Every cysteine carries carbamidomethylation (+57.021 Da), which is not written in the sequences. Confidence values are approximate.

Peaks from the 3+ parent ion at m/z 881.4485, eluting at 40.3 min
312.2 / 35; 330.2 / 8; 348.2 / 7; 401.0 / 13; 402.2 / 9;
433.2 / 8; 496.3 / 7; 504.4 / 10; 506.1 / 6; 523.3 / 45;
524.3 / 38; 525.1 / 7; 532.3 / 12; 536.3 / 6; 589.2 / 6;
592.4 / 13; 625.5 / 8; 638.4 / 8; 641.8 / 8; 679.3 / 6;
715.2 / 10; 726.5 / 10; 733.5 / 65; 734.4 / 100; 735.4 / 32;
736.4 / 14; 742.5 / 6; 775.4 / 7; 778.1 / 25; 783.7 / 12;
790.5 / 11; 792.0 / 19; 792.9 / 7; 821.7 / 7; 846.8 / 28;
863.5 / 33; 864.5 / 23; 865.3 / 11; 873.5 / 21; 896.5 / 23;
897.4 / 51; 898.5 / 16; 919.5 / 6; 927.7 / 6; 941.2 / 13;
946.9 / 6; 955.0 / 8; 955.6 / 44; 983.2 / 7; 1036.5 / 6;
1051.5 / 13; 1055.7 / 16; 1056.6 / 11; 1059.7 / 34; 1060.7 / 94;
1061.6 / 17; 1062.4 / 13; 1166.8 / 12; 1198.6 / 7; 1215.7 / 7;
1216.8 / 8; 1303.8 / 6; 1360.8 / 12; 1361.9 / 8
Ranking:
- FVTALKEEHQVGSGVYYPIPN[Deamidated]HR | very likely
Molecular formula: C121H180N32O35; Residues whose order the peaks leave open: F1-T3, A4-L5, K6-E7, E8-Q10, P18-I19, P20-N21, H22-R23
Matched peaks: y2 = 312.2 | b3-H2O = 330.2 | b3 = 348.2 | a5 = 504.4 | y4 = 524.3 | y4 isotope = 525.1 | b5 = 532.3 | b10++ = 592.4 | b11++ = 641.8 | y6 = 734.4 | y6 isotope = 735.4 | b14++ = 742.5 | b21+++ = 778.1 | b15++ = 792.0 | b16++ = 873.5 | y7 = 897.4 | y7 isotope = 898.5 | y16++ = 927.7 | b17++ = 955.0 | y17-H2O++ = 983.2 | y10 = 1216.8 | y11 = 1303.8 | y12 = 1360.8 | y12 isotope = 1361.9

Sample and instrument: The analysed material came from Cutibacterium granulosum DSM 20700. The proteins were cleaved with trypsin. MS2 spectra: CID, acquired on Orbitrap Fusion Lumos. Fragment masses are of low resolution, good to about 0.5 m/z.